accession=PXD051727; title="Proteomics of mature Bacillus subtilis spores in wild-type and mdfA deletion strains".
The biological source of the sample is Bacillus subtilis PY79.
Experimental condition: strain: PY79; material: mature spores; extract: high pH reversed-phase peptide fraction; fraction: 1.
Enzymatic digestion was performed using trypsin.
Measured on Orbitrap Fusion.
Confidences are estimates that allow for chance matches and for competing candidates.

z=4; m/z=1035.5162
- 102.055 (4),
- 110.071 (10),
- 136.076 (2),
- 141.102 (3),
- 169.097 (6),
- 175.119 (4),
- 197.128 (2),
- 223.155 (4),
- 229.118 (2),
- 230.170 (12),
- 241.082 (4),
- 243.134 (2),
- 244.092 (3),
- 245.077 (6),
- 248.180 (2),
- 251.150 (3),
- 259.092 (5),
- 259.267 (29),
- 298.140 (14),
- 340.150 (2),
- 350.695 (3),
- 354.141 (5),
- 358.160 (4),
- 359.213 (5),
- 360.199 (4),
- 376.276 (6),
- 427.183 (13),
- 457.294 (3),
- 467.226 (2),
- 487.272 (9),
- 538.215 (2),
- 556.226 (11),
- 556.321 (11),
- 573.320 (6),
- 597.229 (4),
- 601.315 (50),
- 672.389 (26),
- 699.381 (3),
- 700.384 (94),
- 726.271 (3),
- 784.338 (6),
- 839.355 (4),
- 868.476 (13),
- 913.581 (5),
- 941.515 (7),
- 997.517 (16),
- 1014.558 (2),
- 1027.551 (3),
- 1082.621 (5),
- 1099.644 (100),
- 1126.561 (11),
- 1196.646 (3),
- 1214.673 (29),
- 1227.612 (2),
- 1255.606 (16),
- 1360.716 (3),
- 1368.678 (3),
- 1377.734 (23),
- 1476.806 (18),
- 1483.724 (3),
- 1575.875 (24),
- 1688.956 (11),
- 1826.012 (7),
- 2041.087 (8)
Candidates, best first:
- [TMT6plex]-EQNVPAEEEIDELENESEHIVVYDGEK[TMT6plex]PVGAGR (99%)
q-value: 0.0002
Neutral mass: 4138.036 Da
Residues the ladder does not order: P5-A6, E12-E18, G25-E26, G30-G32
Fragment ions:
1099.644  y9
700.384  b4
601.315  b3
1214.673  y10
672.389  a4
1575.875  y13
1377.734  y11
1476.806  y12
997.517  b7
1255.606  b9
298.140  int PAE
868.476  b6
427.183  int PAEE
230.170  whole tag
556.321  y6
1126.561  b8
1688.956  y14
556.226  int PAEEE
110.071  immonium H
487.272  b2
1826.012  y15
245.077  int DE
573.320  a3
169.097  int PA
913.581  y7
354.141  int SEH
1082.621  y9-NH3
259.092  int EE
359.213  b1
175.119  y1
223.155  int HI-CO
102.055  immonium E
360.199  y4
241.082  int EE-H2O
358.160  int EID
457.294  y7^2
1483.724  b11
251.150  int HI
1360.716  y11-NH3
244.092  int EN
1368.678  b10
141.102  int PA-CO
136.076  immonium Y
1227.612  b28^3
197.128  int VP
243.134  int EI
340.150  int EID-H2O
467.226  int SEHI
229.118  int ID